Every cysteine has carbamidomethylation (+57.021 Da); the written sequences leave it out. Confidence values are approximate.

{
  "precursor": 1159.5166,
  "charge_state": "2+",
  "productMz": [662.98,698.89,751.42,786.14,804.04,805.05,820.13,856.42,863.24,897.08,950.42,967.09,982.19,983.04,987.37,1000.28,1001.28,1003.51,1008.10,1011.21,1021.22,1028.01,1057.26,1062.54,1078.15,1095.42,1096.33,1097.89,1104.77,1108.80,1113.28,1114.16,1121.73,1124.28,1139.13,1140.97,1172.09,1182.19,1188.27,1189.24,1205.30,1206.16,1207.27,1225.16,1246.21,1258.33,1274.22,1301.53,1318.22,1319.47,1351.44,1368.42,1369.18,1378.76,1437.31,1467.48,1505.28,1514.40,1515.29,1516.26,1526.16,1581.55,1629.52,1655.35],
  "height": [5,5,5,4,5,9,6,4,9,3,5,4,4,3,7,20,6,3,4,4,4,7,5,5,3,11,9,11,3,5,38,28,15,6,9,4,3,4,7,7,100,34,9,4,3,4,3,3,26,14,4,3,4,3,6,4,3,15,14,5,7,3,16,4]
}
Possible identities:
1. SAADSEQDPVLPSASAEGTNEDK (90%)
Theoretical neutral mass: 2317.0194 Da | Precursor mass error: -0.3 ppm | Bond coverage: 9 of 22 | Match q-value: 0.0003 | Organism: Ceratopteris richardii | Neutral mass: 2317.019 Da
Fragment annotation: y6 = 662.98, y8 = 863.24, y10 = 1021.22, y12 = 1205.30, y13 = 1318.22, y15 = 1514.40, y16 = 1629.52, y19++ = 987.37, b8 = 804.04, b10 = 1000.28, b11 = 1113.28, b14 = 1368.42, y12-NH3 = 1188.27, b8-H2O = 786.14, b10-H2O = 982.19, b11-H2O = 1095.42, b14-NH3 = 1351.44, b15-H2O = 1437.31, b10 iso1 = 1001.28, b11 iso1 = 1114.16, y12 iso1 = 1206.16, y15 iso1 = 1515.29

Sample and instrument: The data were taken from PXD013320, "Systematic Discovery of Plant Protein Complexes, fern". Organism(s): Ceratopteris richardii. Experimental condition: run type: fraction series; material: frond extract; extract: native extract, size exclusion chromatography. The protein sample was treated with trypsin for digestion. The spectra were recorded on Orbitrap Fusion. The fragment scans are low resolution (about ±0.5 m/z).